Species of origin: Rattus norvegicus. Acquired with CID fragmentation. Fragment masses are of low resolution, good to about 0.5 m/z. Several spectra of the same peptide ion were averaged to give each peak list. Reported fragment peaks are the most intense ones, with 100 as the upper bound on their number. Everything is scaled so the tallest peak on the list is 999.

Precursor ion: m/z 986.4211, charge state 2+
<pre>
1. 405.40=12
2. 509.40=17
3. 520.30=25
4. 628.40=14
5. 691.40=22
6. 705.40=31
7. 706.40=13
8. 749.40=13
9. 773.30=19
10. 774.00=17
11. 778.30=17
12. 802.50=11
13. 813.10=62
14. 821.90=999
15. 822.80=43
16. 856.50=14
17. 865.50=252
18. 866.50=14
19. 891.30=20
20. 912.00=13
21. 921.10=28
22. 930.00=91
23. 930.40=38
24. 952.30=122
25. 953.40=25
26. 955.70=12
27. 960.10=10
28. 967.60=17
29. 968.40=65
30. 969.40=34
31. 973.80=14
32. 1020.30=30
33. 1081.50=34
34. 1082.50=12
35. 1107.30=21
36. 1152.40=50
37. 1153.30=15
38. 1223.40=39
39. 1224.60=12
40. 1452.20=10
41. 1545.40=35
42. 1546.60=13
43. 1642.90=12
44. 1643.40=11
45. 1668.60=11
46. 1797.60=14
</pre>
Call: (ac)-AESPPPGAAAESC(cam)GQDTER, very high, 99%
Molecular formula: C78H122N24O34S
Intensity explained: 78%
Cleavages seen: 11 of 18
Interpreted peaks: 520.30 y4 | 705.40 y6 | 706.40 y6 M+1 | 821.90 y16²⁺ | 865.50 y17²⁺ or y7 | 891.30 b10 | 921.10 y18-H2O²⁺ | 930.00 y18²⁺ | 952.30 y8 | 953.40 y8 M+1 | 1020.30 b11 | 1081.50 y9 | 1082.50 y9 M+1 | 1107.30 b12 | 1152.40 y10 | 1153.30 y10 M+1 | 1223.40 y11 | 1224.60 y11 M+1 | 1545.40 y15 | 1546.60 y15 M+1 | 1668.60 b17